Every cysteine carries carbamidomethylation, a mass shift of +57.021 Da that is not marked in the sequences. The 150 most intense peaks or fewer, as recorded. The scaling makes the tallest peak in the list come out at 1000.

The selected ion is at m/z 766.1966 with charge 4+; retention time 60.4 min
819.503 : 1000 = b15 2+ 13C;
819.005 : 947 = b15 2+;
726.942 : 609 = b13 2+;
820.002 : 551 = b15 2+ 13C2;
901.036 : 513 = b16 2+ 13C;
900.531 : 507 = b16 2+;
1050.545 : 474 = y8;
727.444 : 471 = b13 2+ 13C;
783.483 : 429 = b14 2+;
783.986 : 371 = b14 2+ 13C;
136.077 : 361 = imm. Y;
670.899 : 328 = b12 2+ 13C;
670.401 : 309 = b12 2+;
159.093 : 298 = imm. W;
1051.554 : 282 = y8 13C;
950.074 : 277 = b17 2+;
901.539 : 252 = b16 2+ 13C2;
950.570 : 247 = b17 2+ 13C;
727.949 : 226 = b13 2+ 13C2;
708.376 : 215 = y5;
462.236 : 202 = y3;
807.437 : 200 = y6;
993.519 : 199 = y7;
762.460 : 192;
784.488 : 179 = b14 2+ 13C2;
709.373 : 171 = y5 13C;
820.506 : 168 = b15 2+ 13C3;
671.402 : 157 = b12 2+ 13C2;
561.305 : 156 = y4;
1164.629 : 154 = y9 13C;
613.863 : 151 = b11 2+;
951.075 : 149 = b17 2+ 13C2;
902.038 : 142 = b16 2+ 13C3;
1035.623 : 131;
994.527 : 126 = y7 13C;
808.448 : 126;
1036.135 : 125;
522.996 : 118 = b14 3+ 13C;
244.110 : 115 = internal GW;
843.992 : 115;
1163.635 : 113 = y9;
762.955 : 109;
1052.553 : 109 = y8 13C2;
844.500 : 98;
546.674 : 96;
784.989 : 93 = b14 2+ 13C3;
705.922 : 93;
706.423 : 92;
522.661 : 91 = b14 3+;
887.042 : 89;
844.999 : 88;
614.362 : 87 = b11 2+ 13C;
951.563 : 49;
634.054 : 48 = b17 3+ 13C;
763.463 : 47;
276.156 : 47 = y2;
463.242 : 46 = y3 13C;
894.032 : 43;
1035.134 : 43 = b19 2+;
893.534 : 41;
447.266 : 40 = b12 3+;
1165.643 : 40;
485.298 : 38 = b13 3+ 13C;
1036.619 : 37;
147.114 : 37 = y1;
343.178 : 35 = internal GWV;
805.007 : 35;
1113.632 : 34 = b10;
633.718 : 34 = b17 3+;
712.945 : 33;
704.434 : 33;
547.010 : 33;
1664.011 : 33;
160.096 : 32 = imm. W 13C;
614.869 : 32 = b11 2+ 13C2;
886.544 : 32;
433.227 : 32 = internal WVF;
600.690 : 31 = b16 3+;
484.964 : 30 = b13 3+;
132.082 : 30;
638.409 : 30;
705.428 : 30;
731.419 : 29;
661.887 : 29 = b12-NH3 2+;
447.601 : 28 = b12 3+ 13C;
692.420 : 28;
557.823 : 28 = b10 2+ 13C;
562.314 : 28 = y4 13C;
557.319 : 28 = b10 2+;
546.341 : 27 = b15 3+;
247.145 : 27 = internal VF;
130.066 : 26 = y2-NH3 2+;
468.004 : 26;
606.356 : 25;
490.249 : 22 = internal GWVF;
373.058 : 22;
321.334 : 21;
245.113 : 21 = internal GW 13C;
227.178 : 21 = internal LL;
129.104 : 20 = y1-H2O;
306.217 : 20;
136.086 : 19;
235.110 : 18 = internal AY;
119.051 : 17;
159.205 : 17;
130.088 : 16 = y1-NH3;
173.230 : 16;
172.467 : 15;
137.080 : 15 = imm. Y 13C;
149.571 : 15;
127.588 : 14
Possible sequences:
- KVGLM[Oxidation]NRAVQLLILAYVIGWVFVWEK (99%)
Modifications: oxidation on M5 | Formula: C148H233N35O33S | Calculated mass: 3060.7351 Da | Precursor mass error: +7.2 ppm | Protein match: P2X purinoceptor 4 (P2RX4, Q99571) | Observed mass: 3060.757 Da

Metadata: Sample from Homo sapiens. Protease: trypsin. Fragmentation mode: HCD.